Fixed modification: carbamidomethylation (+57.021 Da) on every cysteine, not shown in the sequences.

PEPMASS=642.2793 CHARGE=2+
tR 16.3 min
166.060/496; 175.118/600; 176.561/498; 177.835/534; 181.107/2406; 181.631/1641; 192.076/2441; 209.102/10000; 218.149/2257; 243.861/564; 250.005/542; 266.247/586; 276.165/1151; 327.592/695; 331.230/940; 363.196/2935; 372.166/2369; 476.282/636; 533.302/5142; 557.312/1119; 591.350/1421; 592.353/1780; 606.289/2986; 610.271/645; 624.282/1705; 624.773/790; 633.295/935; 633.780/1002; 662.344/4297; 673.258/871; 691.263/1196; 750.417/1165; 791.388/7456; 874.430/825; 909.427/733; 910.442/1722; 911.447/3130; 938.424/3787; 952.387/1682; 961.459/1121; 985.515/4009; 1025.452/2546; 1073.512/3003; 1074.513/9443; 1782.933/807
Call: GSNSM[Oxidation]EEGLSTR
Conf.: 99%
Alternatives: n/a
PTMs: oxidation on M5 | Error: -1.5 ppm | Explained intensity: 31% | Backbone bonds with an ion: 9 of 11 | Protein: Vacuolar membrane protease (PFF1, P38244) | Organism: Saccharomyces cerevisiae | Neutral mass: 1282.544 Da | Stretches of unproven order: G1-N3
Peak labels: 175.118 y1+, 276.165 y2+, 363.196 y3+, 476.282 y4+, 533.302 y5+, 662.344 y6+, 791.388 y7+, 938.424 y8+, 961.459 y9-CH4SO+, 1025.452 y9+

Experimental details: The sample was sourced from Saccharomyces cerevisiae. Proteins were digested with trypsin. Acquired on Orbitrap Eclipse with HCD.